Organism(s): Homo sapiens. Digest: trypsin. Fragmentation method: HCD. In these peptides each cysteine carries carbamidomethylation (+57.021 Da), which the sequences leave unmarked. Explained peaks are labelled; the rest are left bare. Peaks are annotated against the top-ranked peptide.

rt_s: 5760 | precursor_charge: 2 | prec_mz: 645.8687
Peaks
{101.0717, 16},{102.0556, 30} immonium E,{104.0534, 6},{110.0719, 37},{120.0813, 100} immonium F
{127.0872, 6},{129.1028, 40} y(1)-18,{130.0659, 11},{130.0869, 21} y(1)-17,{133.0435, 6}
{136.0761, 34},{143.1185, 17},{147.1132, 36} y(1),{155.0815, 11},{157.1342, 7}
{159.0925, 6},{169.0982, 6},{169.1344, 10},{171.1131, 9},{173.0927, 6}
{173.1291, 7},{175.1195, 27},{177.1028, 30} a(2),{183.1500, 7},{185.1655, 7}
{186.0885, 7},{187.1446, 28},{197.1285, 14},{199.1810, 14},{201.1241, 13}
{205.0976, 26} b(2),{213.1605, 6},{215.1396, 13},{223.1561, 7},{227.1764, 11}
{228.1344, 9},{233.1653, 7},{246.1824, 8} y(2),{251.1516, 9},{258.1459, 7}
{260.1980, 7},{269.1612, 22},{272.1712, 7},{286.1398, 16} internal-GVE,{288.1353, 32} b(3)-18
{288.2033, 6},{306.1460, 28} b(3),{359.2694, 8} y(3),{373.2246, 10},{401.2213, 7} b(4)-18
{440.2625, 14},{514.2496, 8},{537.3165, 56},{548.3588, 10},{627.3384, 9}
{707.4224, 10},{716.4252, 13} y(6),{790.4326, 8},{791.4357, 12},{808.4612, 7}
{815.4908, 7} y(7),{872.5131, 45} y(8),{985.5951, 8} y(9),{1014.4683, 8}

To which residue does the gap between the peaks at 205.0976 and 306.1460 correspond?
The two peaks differ by 101.0484; this matches threonine (T), residue mass 101.0477.

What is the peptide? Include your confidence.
{"GFTLGVEDILVK": "99%"}

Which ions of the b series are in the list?
b2 and b3.

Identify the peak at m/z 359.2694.
m/z 359.2694, ion y(3), the last 3 residues (LVK), charge 1+.